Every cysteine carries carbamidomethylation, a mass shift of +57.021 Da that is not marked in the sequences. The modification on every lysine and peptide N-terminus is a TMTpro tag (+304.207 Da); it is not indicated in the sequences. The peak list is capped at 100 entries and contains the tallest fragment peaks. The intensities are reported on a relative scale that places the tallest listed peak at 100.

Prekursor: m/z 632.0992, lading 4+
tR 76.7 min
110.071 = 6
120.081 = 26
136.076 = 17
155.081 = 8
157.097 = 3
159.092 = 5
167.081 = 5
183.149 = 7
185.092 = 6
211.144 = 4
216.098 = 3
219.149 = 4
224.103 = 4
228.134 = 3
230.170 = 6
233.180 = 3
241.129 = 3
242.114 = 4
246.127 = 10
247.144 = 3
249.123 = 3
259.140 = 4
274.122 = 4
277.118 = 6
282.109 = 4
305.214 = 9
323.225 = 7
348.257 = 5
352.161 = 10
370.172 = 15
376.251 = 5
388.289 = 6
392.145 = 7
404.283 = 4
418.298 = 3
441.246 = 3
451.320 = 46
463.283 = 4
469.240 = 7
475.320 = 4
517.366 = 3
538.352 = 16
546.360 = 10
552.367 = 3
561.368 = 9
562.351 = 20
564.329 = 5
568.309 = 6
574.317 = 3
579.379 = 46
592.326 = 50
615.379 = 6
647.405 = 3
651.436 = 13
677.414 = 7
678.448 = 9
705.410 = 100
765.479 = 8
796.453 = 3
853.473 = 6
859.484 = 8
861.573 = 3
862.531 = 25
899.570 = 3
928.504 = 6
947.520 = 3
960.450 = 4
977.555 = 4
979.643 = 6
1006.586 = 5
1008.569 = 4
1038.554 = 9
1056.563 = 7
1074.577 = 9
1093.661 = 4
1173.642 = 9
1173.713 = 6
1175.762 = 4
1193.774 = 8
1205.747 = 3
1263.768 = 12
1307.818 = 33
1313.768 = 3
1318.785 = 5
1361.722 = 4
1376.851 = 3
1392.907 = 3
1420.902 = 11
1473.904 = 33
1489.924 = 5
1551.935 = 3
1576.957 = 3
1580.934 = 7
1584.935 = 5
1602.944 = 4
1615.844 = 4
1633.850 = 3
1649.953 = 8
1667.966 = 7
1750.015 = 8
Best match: ASELPGSQVVFEDPSVQK (0.99)
Mods: only the fixed ones
Monoisotopic mass: 2524.3670 Da
Share of listed intensity explained: 57%
Bond coverage: 13 of 17
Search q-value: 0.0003
Species: Rattus norvegicus
Labelled peaks: 451.320 -> y1, 579.379 -> y2, 678.448 -> y3, 765.479 -> y4, 862.531 -> y5, 977.555 -> y6, 376.251 -> b1, 463.283 -> b2, 592.326 -> b3, 705.410 -> b4, 859.484 -> b6, 1074.577 -> b8, 1173.642 -> b9, 561.368 -> y2-H2O, 562.351 -> y2-NH3, 574.317 -> b3-H2O, 928.504 -> b7-H2O, 1056.563 -> b8-H2O, 348.257 -> a1, 564.329 -> a3, 677.414 -> a4, 155.081 -> int(PG), 157.097 -> int(PS-CO), 167.081 -> int(PS-H2O), 183.149 -> int(LP-CO), 185.092 -> int(PS), 211.144 -> int(LP), 216.098 -> int(SQ), 219.149 -> int(VF-CO), 224.103 -> int(PGS-H2O), 228.134 -> int(QV), 242.114 -> int(PGS), 247.144 -> int(VF), 249.123 -> int(FE-CO), 277.118 -> int(FE), 370.172 -> int(PGSQ), 392.145 -> int(FED), 469.240 -> int(PGSQV), 568.309 -> int(PGSQVV), 120.081 -> immonium F, 305.214 -> cleaved tag

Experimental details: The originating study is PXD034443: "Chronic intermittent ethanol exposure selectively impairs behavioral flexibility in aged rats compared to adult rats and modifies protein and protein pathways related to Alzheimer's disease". The sample analysed here came from Rattus norvegicus. Conditions of this sample: material: hippocampus; time: young adult (8 weeks old at start); tmt mix: ethanol gavage and water gavage rats; fraction: 21. Digested with trypsin. These spectra were measured on Q Exactive HF.